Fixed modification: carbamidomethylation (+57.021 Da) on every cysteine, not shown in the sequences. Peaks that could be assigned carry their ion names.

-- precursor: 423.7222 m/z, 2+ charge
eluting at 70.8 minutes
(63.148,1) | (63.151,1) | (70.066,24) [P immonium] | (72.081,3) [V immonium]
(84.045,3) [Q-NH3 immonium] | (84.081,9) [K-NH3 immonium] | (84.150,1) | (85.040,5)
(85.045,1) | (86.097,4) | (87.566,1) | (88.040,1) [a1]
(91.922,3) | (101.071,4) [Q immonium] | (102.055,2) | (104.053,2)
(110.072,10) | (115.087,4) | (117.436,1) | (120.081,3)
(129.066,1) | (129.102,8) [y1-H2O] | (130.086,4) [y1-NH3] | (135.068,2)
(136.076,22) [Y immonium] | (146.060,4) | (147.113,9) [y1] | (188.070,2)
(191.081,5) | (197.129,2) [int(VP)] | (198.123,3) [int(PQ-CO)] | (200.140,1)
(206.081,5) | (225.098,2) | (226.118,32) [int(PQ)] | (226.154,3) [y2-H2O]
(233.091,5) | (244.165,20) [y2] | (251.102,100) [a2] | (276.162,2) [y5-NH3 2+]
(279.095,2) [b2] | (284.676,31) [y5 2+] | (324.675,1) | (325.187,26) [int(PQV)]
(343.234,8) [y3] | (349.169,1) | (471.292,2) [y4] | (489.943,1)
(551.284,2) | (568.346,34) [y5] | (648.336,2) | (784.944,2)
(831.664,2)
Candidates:
* DYPQVPK (98%)
Modifications: none | Precursor error: +1.8 ppm | Source protein: Protein O-glucosyltransferase 1 (POGLUT1, Q8NBL1) | Protein positions: 133-139 | Precursor neutral mass: 845.430 Da

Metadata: Taxonomy: Homo sapiens. Experimental condition: material: cell line lysate, R-catcher-enriched proteins; treatment: R-catcher pull-down (N-terminal arginylation binder); extract: whole-protein tryptic digest, high-pH RPLC fractionated; fraction: high-pH fraction 01. Cleaved with trypsin. Mass spectrometer Q Exactive, fragmentation HCD.